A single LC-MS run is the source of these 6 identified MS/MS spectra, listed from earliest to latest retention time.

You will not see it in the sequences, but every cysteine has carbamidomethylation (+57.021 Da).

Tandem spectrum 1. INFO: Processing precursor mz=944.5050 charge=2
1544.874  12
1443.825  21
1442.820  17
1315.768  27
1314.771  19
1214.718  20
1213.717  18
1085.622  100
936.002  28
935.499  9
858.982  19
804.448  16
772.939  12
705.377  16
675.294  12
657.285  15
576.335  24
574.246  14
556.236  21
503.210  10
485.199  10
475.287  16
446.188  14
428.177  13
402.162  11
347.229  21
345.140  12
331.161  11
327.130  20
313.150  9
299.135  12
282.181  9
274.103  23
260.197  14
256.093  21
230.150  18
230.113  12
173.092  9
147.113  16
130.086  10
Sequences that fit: {"GDTATGATKPAIVETGASIK": "very strong"}
Mods: none; Monoisotopic mass: 1886.9949 Da; Source protein: Elongation factor P (efp, A3DDQ3); Residues: 142-161
Interpreted peaks: 130.086 y1-17 | 147.113 y1 | 173.092 internal TA | 230.113 internal ATG | 230.150 internal TK | 256.093 b3-18 | 260.197 y2 | 274.103 b3 | 282.181 internal PAI | 327.130 b4-18 | 331.161 internal TATG | 345.140 b4 | 347.229 y3 | 428.177 b5-18 | 446.188 b5 | 475.287 y5 | 485.199 b6-18 | 503.210 b6 | 556.236 b7-18 | 574.246 b7 | 576.335 y6 | 657.285 b8-18 | 675.294 b8 | 705.377 y7 | 804.448 y8 | 935.499 parent-18(2+) | 1085.622 y11 | 1213.717 y12 | 1214.718 y12 iso1 | 1314.771 y13 | 1315.768 y13 iso1 | 1442.820 y15 | 1443.825 y15 iso1

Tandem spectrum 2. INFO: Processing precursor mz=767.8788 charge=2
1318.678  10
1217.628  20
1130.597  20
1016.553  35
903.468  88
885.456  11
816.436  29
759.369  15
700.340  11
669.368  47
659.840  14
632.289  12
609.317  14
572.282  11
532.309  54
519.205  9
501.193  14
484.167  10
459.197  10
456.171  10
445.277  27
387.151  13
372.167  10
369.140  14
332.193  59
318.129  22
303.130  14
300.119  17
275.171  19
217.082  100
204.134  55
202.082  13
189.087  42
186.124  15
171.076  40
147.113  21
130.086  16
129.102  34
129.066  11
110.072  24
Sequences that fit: {"TDTSNLSFHSLGAGK": "very strong"}
Mods: none; Monoisotopic mass: 1533.7423 Da; Source protein: Helix-turn-helix domain-containing protein (HA285_04210, A0A7J4MVZ3); Residues: 94-108
Interpreted peaks: 110.072 imm H | 129.066 internal GA | 129.102 y1-18 | 130.086 y1-17 | 147.113 y1 | 186.124 y2-18 | 189.087 a2 | 202.082 internal SN | 204.134 y2 | 217.082 b2 | 275.171 y3 | 300.119 b3-18 | 303.130 internal TSN | 318.129 b3 | 332.193 y4 | 372.167 internal SFH | 387.151 b4-18 | 445.277 y5 | 459.197 internal SFHS | 501.193 b5-18 | 519.205 b5 | 532.309 y6 | 609.317 y12(2+) | 632.289 b6 | 659.840 y13(2+) | 669.368 y7 | 759.369 parent-17(2+) | 816.436 y8 | 885.456 y9-18 | 903.468 y9 | 1016.553 y10 | 1130.597 y11 | 1217.628 y12 | 1318.678 y13

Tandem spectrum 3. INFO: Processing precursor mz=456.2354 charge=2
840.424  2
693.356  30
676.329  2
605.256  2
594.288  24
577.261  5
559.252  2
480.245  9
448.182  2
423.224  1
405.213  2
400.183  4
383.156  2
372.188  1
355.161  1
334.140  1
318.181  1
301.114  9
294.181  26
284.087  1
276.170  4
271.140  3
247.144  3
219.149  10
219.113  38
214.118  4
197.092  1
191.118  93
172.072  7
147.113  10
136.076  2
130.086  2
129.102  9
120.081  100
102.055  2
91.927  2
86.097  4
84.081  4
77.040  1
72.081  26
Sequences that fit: {"AFVNGEFK": "very strong"}
Mods: none; Monoisotopic mass: 910.4549 Da; Source protein: Alkyl hydroperoxide reductase C (ahpC, L7VM01); Residues: 15-22
Interpreted peaks: 72.081 imm V | 84.081 imm K-17 | 102.055 imm E | 120.081 imm F | 129.102 y1-18 | 130.086 y1-17 | 147.113 y1 | 172.072 internal NG | 191.118 a2 | 214.118 internal VN | 219.113 b2 | 219.149 internal FV-28 | 247.144 internal FV | 271.140 internal VNG | 276.170 y2-18 | 294.181 y2 | 301.114 internal NGE | 318.181 b3 | 334.140 internal GEF | 400.183 internal VNGE | 405.213 y3-18 | 423.224 y3 | 448.182 internal NGEF | 480.245 y4 | 577.261 y5-17 | 594.288 y5 | 676.329 y6-17 | 693.356 y6 | 840.424 y7

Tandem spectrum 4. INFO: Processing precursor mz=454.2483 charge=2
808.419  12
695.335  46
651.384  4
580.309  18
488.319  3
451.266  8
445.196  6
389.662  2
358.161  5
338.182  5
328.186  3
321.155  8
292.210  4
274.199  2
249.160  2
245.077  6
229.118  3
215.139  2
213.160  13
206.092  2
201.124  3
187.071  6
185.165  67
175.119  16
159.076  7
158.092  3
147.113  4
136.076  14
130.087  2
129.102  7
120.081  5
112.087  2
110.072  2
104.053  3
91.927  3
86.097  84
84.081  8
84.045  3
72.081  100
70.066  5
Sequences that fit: {"VLDEIYR": "very strong"}
Mods: none; Monoisotopic mass: 906.4811 Da; Source protein: Pseudaminic acid biosynthesis-associated methylase (Cthe_2231, A3DHK4); Residues: 138-144
Interpreted peaks: 72.081 imm V | 84.045 imm E-18 | 86.097 imm L/I | 112.087 imm R-17 | 136.076 imm Y | 158.092 y1-17 | 175.119 y1 | 185.165 a2 | 201.124 internal LD-28 | 213.160 b2 | 229.118 internal LD | 245.077 internal DE | 321.155 y2-17 | 328.186 b3 | 338.182 y2 | 358.161 internal LDE | 451.266 y3 | 580.309 y4 | 695.335 y5 | 808.419 y6

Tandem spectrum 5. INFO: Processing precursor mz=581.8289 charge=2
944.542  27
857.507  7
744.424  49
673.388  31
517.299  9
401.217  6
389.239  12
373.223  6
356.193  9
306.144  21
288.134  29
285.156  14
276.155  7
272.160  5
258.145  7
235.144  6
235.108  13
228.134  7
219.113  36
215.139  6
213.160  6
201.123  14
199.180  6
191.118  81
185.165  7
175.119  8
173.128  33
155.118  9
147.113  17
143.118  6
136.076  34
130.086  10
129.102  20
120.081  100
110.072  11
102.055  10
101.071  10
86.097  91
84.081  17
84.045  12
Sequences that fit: {"AFSIAGVQIEK": "very strong"}
Mods: none; Monoisotopic mass: 1161.6394 Da
Interpreted peaks: 84.045 imm E-18 | 84.081 imm K-17 | 86.097 imm L/I | 101.071 imm Q | 102.055 imm E | 120.081 imm F | 129.102 y1-18 | 130.086 y1-17 | 147.113 y1 | 173.128 internal SI-28 | 191.118 a2 | 201.123 internal SI | 219.113 b2 | 228.134 internal VQ | 235.108 internal FS | 258.145 y2-18 | 272.160 internal SIA | 276.155 y2 | 285.156 internal GVQ | 288.134 b3-18 | 306.144 b3 | 356.193 internal AGVQ | 389.239 y3 | 401.217 b4-18 | 517.299 y4 | 673.388 y6 | 744.424 y7 | 857.507 y8 | 944.542 y9

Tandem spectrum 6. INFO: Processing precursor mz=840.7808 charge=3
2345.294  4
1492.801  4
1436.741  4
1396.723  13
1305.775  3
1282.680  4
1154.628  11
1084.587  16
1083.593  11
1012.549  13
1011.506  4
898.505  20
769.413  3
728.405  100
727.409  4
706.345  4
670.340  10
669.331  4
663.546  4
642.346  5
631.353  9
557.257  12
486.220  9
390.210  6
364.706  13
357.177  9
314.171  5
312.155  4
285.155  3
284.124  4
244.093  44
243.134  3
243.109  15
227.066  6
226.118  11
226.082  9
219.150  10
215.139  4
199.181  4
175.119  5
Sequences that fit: {"DQIEALVNQLNQAANGLPQINTR": "very strong"}
Mods: none; Monoisotopic mass: 2519.3092 Da; Source protein: Membrane protein insertase, YidC/Oxa1 family (Cthe_2367, A3DHZ0); Residues: 123-145
Interpreted peaks: 175.119 y1 | 215.139 internal IE-28 | 226.082 b2-18 | 226.118 internal PQ | 227.066 b2-17 | 243.109 internal NQ | 243.134 internal IE | 244.093 b2 | 285.155 internal NGL | 314.171 internal IEA | 357.177 b3 | 364.706 y6(2+) | 390.210 y3 | 486.220 b4 | 557.257 b5 | 631.353 y5 | 642.346 a6 | 670.340 b6 | 728.405 y6 | 769.413 b7 | 898.505 y8 | 1011.506 b9 | 1012.549 y9 | 1083.593 y10 | 1154.628 y11 | 1282.680 y12 | 1396.723 y13 | 1492.801 y14-17

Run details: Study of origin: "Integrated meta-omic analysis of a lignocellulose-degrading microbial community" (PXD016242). The sample: organism: SEM1b microbial consortium (Ruminiclostridium thermocellum, Coprothermobacter proteolyticus, Methanothermobacter thermautotrophicus and others); material: cells from culture; medium: spruce cellulose medium; time: 13 h. Peptides were generated by digestion with trypsin. Fragmentation was carried out by HCD, with Q Exactive as the instrument.